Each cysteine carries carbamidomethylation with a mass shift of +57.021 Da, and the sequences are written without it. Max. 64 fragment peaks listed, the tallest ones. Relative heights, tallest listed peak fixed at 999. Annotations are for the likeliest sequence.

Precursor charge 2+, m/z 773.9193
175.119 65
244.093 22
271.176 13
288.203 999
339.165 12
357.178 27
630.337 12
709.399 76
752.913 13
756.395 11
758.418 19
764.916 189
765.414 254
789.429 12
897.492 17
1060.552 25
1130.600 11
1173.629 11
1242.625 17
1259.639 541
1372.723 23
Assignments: y(1) at 175.119, b(2) at 244.093, y(2)-NH3 at 271.176, y(2) at 288.203, b(3)-H2O at 339.165, b(3) at 357.178, y(11) 2+ at 709.399, y(6) at 758.418, precursor-H2O 2+ at 764.916, precursor-NH3 2+ at 765.414, b(6) at 789.429, y(7)-NH3 at 897.492, y(8)-NH3 at 1060.552, y(9)-NH3 at 1173.629, b(10) at 1259.639, b(11) at 1372.723
Likeliest peptide: ENLLYRQLNDIR (99%)
Mods: none; Formula: C67H111N21O21; Calculated mass: 1545.8263 Da; Backbone bonds with an ion: 6 of 11; Measured neutral mass: 1545.824 Da

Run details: The sample: run type: standard. Fragmentation = HCD. Sample: chemically synthesised peptides.